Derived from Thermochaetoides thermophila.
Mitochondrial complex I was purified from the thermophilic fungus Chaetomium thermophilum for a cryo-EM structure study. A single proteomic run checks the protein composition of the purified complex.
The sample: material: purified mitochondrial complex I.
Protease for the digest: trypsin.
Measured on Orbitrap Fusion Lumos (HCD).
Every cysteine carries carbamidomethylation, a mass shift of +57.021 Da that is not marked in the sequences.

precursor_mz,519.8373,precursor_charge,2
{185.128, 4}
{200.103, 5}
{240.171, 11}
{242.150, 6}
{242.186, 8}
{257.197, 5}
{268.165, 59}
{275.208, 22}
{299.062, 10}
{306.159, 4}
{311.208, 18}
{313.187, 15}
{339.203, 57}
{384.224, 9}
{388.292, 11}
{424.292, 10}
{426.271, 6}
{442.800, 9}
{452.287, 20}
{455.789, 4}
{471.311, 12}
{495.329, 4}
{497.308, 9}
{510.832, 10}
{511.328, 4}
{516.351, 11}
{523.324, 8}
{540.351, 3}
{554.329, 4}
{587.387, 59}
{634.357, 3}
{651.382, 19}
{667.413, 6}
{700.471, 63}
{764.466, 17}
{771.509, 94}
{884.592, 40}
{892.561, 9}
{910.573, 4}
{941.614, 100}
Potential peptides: {"PGLAIAQIKK": "99%"}
Modified residues: none
Precursor mass error: +0.3 ppm
Share of listed intensity explained: 94%
Backbone bonds with an ion: 9 of 9
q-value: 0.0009
Organism: Chaetomium thermophilum
Termini: one end was not made by the enzyme
Labelled peaks: 185.13 = LA internal; 200.10 = AQ internal; 240.17 = a3; 242.15 = QI internal; 242.19 = IK internal; 257.20 = y2-H2O; 268.17 = b3; 275.21 = y2; 311.21 = a4; 313.19 = IAQ internal; 339.20 = b4; 384.22 = AIAQ internal; 388.29 = y3; 424.29 = a5; 426.27 = IAQI internal; 442.80 = y8^2; 452.29 = b5; 471.31 = y9^2; 495.33 = a6; 510.83 = precursor-H2O^2; 511.33 = precursor-NH3^2; 516.35 = y4; 523.32 = b6; 587.39 = y5; 634.36 = b7-NH3; 651.38 = b7; 700.47 = y6; 764.47 = b8; 771.51 = y7; 884.59 = y8; 892.56 = b9; 941.61 = y9